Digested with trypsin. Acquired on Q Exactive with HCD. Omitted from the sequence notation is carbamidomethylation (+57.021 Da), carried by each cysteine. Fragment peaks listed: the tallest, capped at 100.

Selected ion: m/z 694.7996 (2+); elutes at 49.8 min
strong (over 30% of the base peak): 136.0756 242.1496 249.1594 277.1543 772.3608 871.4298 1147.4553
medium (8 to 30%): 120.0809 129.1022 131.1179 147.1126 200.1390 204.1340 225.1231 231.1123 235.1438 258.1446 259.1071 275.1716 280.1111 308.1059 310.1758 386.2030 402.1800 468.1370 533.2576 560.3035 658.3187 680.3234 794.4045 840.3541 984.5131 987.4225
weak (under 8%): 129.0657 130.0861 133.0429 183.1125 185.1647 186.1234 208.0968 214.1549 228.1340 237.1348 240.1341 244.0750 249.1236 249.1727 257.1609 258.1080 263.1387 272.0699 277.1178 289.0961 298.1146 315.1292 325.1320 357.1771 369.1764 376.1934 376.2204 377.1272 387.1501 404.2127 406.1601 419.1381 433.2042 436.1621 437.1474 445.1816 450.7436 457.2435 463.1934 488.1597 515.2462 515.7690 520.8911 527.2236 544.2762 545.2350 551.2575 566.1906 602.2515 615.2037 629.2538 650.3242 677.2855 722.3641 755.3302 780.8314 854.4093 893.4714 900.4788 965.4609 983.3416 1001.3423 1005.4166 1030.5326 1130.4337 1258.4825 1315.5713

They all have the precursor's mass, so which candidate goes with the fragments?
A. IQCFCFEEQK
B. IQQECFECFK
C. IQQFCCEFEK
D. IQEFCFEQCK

A
Ion matches (b and y): 10 for A, 3 for B, 3 for C and 3 for D.

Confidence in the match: confident
Marked peaks:
120.0809,imm. F
129.1022,y1-H2O
130.0861,y1-NH3
133.0429,imm. C(cam)
147.1126,y1
214.1549,a2
225.1231,b2-NH3
242.1496,b2
257.1609,y2-H2O
258.1446,y2-NH3
275.1716,y2
386.2030,y3-H2O
387.1501,EEQ internal
402.1800,b3
404.2127,y3
406.1601,FEE internal
419.1381,CFE-H2O internal
436.1621,QCF internal
437.1474,CFE internal
468.1370,CFC internal
515.2462,y4-H2O
533.2576,y4
566.1906,CFEE internal
615.2037,CFCF internal
629.2538,y9-H2O²⁺
680.3234,y5
840.3541,y6
987.4225,y7
1130.4337,y8-NH3
1147.4553,y8
1258.4825,y9-NH3